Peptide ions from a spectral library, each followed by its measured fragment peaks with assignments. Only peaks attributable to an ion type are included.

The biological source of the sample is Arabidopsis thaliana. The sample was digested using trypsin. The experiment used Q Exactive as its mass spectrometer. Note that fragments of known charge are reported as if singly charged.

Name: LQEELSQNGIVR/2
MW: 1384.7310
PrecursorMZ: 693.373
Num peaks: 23
175.118 127 y1
201.122 15 internal LS
214.154 19 a2
225.122 118 b2-NH3
241.080 18 internal EE-H2O
242.148 352 b2
258.106 46 internal QE
259.090 62 internal EE
274.185 75 y2
354.163 24 b3-NH3
371.190 72 b3
387.148 27 internal QEE
444.290 73 y4
483.205 29 b4-NH3
500.232 67 b4
558.331 49 y5
686.390 150 y6
773.420 609 y7
886.503 345 y8
1015.547 289 y9
1126.573 72 y10-H2O
1144.588 999 y10
1254.632 79 y11-H2O
Assignment confidence: very strong

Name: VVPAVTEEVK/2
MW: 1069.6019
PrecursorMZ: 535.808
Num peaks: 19
129.101 13 y1-H2O
130.085 16 y1-NH3
141.101 67 internal PA-CO
147.112 40 y1
169.096 99 internal PA
171.148 138 a2
199.143 63 b2
246.179 64 y2
268.163 42 internal VPA
360.138 26 internal TEE
369.212 17 internal PAVT
459.205 23 internal VTEE
498.251 22 internal PAVTE
504.263 22 y4
605.310 103 y5
627.295 69 internal PAVTEE
704.378 238 y6
775.414 232 y7
872.467 999 y8
Assignment confidence: very strong

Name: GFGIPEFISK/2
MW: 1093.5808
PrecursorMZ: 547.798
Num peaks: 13
120.081 472 imm F
129.102 51 y1-H2O
147.112 49 y1
177.102 204 a2
205.096 122 b2
262.118 300 b3
347.228 43 y3
374.170 211 internal PEF
487.254 66 internal IPEF
494.297 114 y4
574.284 59 internal PEFIS
720.391 999 y6
890.495 165 y8
Assignment confidence: very strong